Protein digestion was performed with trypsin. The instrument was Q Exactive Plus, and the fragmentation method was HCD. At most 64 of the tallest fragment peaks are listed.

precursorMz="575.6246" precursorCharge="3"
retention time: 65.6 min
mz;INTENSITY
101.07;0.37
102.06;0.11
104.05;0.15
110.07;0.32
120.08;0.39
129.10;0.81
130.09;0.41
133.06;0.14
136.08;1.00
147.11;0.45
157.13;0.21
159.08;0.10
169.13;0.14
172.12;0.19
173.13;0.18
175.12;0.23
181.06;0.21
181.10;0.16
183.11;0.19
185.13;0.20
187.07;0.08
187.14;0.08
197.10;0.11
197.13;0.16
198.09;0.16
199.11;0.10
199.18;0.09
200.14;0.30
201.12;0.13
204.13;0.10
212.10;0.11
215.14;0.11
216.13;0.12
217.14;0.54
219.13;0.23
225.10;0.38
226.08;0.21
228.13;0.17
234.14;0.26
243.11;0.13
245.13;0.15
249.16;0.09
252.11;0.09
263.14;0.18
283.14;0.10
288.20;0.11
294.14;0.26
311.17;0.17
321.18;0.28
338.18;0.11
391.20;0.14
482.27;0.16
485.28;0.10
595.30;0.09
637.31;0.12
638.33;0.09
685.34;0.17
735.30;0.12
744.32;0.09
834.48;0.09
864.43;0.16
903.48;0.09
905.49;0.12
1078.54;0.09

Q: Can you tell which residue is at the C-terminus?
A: Lysine, K.

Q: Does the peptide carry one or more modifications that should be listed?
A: No, nothing to report.

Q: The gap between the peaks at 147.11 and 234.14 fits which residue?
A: With a residue mass of 87.03, serine (S) matches the gap of 87.03.

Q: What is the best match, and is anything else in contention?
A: QNIYQDERPFISSK
Estimated confidence: 99%

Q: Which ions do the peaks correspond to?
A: 147.11 [y1]; 234.14 [y2]; 321.18 [y3]; 834.48 [y7]; 482.27 [y8++]; 1078.54 [y9]; 685.34 [y11++]; 243.11 [b2]; 129.10 [y1-H2O]; 130.09 [y1-NH3]; 216.13 [y2-H2O]; 225.10 [b2-H2O]; 226.08 [b2-NH3]; 338.18 [b3-H2O]; 101.07 [a1]; 391.20 [int(NIY)]; 102.06 [immonium E]; 120.08 [immonium F]; 136.08 [immonium Y]

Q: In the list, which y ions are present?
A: y1, y2, y3, y7, y8, y9 and y11.